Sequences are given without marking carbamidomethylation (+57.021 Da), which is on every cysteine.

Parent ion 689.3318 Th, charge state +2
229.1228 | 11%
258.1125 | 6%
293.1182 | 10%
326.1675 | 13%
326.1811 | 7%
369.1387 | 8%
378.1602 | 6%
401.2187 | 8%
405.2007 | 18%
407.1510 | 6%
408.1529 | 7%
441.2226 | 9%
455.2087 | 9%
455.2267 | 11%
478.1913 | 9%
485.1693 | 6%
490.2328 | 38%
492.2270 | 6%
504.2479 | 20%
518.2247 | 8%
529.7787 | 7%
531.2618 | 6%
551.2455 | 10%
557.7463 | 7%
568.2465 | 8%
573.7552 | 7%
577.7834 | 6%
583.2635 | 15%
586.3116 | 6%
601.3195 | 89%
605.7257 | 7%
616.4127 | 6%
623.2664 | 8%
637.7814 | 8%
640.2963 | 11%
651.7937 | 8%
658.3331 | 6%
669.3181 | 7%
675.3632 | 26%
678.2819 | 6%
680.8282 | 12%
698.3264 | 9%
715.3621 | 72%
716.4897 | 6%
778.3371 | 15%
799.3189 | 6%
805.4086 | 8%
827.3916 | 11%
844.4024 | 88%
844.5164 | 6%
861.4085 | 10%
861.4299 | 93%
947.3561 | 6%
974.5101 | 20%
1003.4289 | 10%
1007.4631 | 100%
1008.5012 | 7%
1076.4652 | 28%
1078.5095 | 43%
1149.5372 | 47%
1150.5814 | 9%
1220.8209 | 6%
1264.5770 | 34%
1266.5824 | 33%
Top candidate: IDAAYENPVEEK
Assignment confidence: firm, 99%
Elemental formula: C60H92N14O23
Error: +2.2 ppm
Explained intensity: 47%
Bonds covered: 8 of 11
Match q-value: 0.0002
From protein: 72 kDa type IV collagenase (mmp2, A0A8D0AE46)
Observed mass: 1376.649 Da
Marked peaks:
y(8): 1007.46
y(5): 601.32
y(7): 844.40
y(6): 715.36
y(10): 1149.54
y(9): 1078.51
y(11): 1264.58
y(3): 405.20
prec-NH3²⁺: 680.83
y(7)-NH3: 827.39
b(2): 229.12
y(6)-NH3: 698.33
internal AYEN: 478.19
Likely interfering peptide: AADM(ox)LGEGLTGEAK (2+), giving b(5) 518.22, y(7) 675.36, y(9) 861.43, y(10) 974.51

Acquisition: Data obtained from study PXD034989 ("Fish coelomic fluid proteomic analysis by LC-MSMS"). Digestion: trypsin. The instrument used was timsTOF Pro.